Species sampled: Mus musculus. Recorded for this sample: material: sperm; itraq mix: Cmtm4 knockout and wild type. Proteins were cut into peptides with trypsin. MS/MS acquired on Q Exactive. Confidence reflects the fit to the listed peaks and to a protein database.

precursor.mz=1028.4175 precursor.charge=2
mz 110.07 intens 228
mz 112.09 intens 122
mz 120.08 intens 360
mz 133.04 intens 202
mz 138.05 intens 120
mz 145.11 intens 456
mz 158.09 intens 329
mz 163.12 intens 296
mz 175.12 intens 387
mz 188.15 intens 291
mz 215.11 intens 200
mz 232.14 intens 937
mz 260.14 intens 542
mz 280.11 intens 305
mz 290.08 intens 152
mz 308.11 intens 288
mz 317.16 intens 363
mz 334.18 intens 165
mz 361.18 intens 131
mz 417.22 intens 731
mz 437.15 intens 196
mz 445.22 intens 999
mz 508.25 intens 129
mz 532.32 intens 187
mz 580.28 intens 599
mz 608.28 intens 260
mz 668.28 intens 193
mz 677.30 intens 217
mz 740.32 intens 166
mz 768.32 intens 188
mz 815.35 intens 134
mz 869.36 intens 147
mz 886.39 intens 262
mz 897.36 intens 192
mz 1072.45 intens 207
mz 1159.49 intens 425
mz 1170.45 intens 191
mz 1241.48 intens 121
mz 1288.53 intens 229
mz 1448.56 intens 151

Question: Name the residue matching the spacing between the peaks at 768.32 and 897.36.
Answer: The difference is 129.04, which corresponds to glutamate (E), residue mass 129.04.

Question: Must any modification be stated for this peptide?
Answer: Yes, record an iTRAQ 4-plex tag on the N-terminus, deamidation on N1, carbamidomethylation on C5 and carbamidomethylation on C12.

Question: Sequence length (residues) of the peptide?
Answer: It has 16 residues.

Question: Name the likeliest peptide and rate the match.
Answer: (itraq4)-N(deam)GQYC(cam)ESGEAFC(cam)FEGR
Reliability: firm

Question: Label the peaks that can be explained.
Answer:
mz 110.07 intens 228 unassigned
mz 112.09 intens 122 imm(R-NH3)
mz 120.08 intens 360 imm(F)
mz 133.04 intens 202 imm(C(cam))
mz 138.05 intens 120 unassigned
mz 145.11 intens 456 cleaved tag
mz 158.09 intens 329 y1-NH3
mz 163.12 intens 296 unassigned
mz 175.12 intens 387 y1
mz 188.15 intens 291 unassigned
mz 215.11 intens 200 y2-NH3
mz 232.14 intens 937 y2
mz 260.14 intens 542 b1
mz 280.11 intens 305 internal FC(cam)-CO
mz 290.08 intens 152 internal C(cam)E
mz 308.11 intens 288 internal FC(cam)
mz 317.16 intens 363 b2
mz 334.18 intens 165 unassigned
mz 361.18 intens 131 y3
mz 417.22 intens 731 a3
mz 437.15 intens 196 internal C(cam)FE
mz 445.22 intens 999 b3
mz 508.25 intens 129 y4
mz 532.32 intens 187 unassigned
mz 580.28 intens 599 a4
mz 608.28 intens 260 b4
mz 668.28 intens 193 y5
mz 677.30 intens 217 unassigned
mz 740.32 intens 166 a5
mz 768.32 intens 188 b5
mz 815.35 intens 134 y6
mz 869.36 intens 147 y7-NH3
mz 886.39 intens 262 y7
mz 897.36 intens 192 b6
mz 1072.45 intens 207 y9
mz 1159.49 intens 425 y10
mz 1170.45 intens 191 b9
mz 1241.48 intens 121 b10
mz 1288.53 intens 229 y11
mz 1448.56 intens 151 y12

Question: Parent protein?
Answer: Disintegrin and metalloproteinase domain-containing protein 5 (Adam5, Q3TTE0), residues 476 to 491.

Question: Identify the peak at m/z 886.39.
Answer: At m/z 886.39 the ion is y7, which denotes the last 7 residues (AFCFEGR), charge 1+.

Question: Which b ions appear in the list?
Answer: b1, b2, b3, b4, b5, b6, b9 and b10.